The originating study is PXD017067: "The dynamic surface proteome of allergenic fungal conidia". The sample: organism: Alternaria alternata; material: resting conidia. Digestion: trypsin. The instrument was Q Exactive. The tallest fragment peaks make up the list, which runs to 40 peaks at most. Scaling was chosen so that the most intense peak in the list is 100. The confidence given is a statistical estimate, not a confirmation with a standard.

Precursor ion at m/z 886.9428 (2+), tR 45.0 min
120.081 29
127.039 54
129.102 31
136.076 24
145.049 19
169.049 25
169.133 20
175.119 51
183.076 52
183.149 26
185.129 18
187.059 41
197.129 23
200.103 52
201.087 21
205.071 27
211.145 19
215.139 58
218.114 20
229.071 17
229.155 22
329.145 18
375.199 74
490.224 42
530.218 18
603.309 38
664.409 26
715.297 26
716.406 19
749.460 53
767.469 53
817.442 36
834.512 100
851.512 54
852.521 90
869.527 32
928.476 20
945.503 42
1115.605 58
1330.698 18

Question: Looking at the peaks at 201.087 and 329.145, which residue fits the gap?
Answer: Measured gap 128.058 versus residue mass 128.059: a match to glutamine (Q).

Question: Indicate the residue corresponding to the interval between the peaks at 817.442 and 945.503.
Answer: Observed difference: 128.061. Matching residue: glutamine (Q). Residue mass: 128.059.

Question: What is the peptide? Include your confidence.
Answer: (+42.01)-SAQNSQGIQTLLDAER
Conf.: firm, 99%

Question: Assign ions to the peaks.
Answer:
175.119: y1 +R
375.199: y3 +AE
490.224: y4 +D
603.309: y5 +L
817.442: y7 +TL
945.503: y8 +Q
1115.605: y10 +GI
1330.698: y12 +SQ
201.087: b2 +(+42.01)-SA
329.145: b3 +Q
530.218: b5 +NS
715.297: b7 +QG
928.476: y8-NH3
183.076: b2-H2O